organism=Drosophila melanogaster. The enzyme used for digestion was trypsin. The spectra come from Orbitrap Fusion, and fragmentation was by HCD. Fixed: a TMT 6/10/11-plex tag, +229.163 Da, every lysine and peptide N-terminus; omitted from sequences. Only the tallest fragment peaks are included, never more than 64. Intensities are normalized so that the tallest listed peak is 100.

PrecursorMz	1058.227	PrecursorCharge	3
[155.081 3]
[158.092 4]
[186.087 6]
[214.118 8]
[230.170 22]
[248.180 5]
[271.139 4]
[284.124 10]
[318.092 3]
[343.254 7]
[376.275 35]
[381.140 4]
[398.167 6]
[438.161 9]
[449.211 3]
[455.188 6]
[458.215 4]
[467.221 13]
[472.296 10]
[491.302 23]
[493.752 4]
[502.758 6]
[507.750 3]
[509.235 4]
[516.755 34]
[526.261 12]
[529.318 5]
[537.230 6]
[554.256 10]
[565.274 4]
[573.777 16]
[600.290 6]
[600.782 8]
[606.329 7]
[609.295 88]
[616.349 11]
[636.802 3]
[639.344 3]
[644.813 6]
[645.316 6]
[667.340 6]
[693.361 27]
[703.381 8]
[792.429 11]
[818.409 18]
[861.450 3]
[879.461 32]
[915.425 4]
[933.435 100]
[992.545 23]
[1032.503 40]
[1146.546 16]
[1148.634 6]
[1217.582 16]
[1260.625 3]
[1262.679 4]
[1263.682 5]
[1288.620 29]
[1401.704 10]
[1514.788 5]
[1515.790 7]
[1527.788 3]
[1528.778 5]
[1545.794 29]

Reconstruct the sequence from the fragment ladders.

Converting the precursor at m/z 1058.227 (3+) to neutral mass gives 3171.659 Da.

y ions in order from the C-terminus, measured from water plus a proton (19.018):
y1 376.275: +357.257 = K(+229.16)
y2 491.302: +115.027 = D
y3 606.329: +115.027 = D
y4 693.361: +87.032 = S
y5 792.429: +99.068 = V
y6 879.461: +87.032 = S
y7 992.545: +113.084 = L/I
y? 1148.634: +156.089 = a gap that fits R, or G + V (order open)
y? 1262.679: +114.045 = N
y? 1545.794: +283.115 = a gap that fits P + W (order open)
Last y ion to MH+: 1626.87 = an open gap

The b-ion series, read from the N-terminus, with a start of 1.007 (one proton):
b1 343.254: +342.247 = L/I with the terminal +229.16
b2 472.296: +129.042 = E
b3 529.318: +57.022 = G
b4 616.349: +87.031 = S
b5 703.381: +87.032 = S
b6 818.409: +115.028 = D
b7 933.435: +115.026 = D
b8 1032.503: +99.068 = V
b9 1146.546: +114.043 = N
b10 1217.582: +71.036 = A
b11 1288.620: +71.038 = A
b12 1401.704: +113.084 = L/I
b13 1514.788: +113.084 = L/I

Joining the ladders at b 1514.788 and y 1545.794: 113.09 = L/I

From these steps alone: LEGSSDDVNAALLL[gap 283.115]N[gap 156.089]LSVSDDK. Any L could be I.

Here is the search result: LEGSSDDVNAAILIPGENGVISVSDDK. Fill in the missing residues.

Gap 283.115 -> PGE (283.117)
Gap 156.089 -> GV (156.090)
Calculated mass 3171.655 Da; observed 3171.659 Da.

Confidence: near certain, 99%
Peaks accounted for: 933.435 -> b7, 1032.503 -> b8, 376.275 -> y1, 879.461 -> y6, 1545.794 -> y13, 1288.620 -> b11, 693.361 -> y4, 992.545 -> y7, 491.302 -> y2, 230.170 -> intact tag, 818.409 -> b6, 1217.582 -> b10, 1146.546 -> b9, 616.349 -> b4, 792.429 -> y5, 472.296 -> b2, 284.124 -> PGE internal, 1401.704 -> b12, 554.256 -> PGENGV internal, 703.381 -> b5, 214.118 -> VN internal, 1515.790 -> b13 M+1, 606.329 -> y3, 343.254 -> b1, 455.188 -> PGENG internal, 186.087 -> NA internal, 1148.634 -> y9, 398.167 -> PGEN internal, 529.318 -> b3, 1528.778 -> y13-17, 1514.788 -> b13, 1263.682 -> y10 M+1, 1262.679 -> y10, 271.139 -> NGV internal, 915.425 -> b7-18, 158.092 -> NA-28 internal, 318.092 -> SDD internal, 861.450 -> y6-18, 155.081 -> PG internal, 1260.625 -> a11, 1527.788 -> y13-18